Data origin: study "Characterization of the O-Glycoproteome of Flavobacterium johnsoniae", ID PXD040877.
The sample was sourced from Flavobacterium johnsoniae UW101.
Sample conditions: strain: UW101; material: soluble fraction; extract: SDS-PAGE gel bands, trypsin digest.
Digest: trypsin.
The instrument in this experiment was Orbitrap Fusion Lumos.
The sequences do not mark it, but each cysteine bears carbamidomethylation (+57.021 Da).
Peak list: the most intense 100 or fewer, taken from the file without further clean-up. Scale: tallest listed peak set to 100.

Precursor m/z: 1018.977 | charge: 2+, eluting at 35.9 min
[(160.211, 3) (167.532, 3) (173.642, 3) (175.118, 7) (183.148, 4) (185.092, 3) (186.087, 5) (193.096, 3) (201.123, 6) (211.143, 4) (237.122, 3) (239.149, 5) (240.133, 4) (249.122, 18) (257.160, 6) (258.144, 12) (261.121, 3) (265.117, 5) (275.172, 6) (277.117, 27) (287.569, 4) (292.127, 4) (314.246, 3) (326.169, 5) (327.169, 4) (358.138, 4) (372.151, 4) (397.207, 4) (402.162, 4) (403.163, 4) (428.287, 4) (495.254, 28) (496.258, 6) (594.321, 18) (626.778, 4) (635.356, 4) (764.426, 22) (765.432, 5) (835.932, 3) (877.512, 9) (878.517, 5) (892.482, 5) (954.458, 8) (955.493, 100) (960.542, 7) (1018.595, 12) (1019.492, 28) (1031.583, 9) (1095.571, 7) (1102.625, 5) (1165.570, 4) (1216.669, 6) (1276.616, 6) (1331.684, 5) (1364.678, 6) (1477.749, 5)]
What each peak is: 275.172 y2 | 495.254 y4 | 594.321 y5 | 764.426 y7 | 877.512 y8 | 277.117 b2 | 257.160 y2-H2O | 258.144 y2-NH3 | 960.542 y9-CH4SO | 1031.583 y10-CH4SO | 1102.625 y11-CH4SO | 1216.669 y12-CH4SO | 1331.684 y13-CH4SO | 249.122 a2 | 372.151 internal-DNAA | 402.162 internal-TDNA | 496.258 y4 13C | 765.432 y7 13C | 878.517 y8 13C
ID: FEYTTDNAAM(+15.99)IGIVGYQK (prob. 90%)
Elemental formula: C91H137N21O30S; Intensity explained: 41%; Bond coverage: 6 of 17; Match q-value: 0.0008; Source protein: tRNA N6-adenosine threonylcarbamoyltransferase (tsaD, A5FB27); Observed mass: 2035.939 Da; Order not shown by the fragments: F1-E2, Y3-M10, G12-I13, G15-Y16, Q17-K18